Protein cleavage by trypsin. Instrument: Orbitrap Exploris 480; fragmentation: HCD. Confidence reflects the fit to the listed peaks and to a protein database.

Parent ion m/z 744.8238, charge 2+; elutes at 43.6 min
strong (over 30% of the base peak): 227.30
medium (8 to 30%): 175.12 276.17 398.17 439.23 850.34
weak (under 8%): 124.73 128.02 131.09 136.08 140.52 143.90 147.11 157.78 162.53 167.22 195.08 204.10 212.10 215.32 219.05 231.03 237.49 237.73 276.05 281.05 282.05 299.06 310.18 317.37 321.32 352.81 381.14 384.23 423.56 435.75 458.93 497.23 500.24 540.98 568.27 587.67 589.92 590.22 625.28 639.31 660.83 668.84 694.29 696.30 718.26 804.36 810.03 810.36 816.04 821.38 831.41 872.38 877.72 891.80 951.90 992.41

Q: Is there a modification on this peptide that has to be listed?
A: Yes, it carries trioxidation on C10.

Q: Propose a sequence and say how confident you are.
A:
1. NPDAVAAPYC[Trioxidation]YTR | 90%

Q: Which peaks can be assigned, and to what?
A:
y6: 850.34
y2: 276.17
b4: 398.17
y3: 439.23
y1: 175.12
b7: 639.31
b6: 568.27
immonium Y: 136.08
b5: 497.23
y8: 992.41
b4-NH3: 381.14
b2: 212.10
b2-NH3: 195.08
y4: 590.22

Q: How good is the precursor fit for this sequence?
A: By calculation the m/z is 744.8248, which means an error of -1.4 ppm.

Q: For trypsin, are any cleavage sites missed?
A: The peptide contains none.

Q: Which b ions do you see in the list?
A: b2, b4, b5, b6 and b7.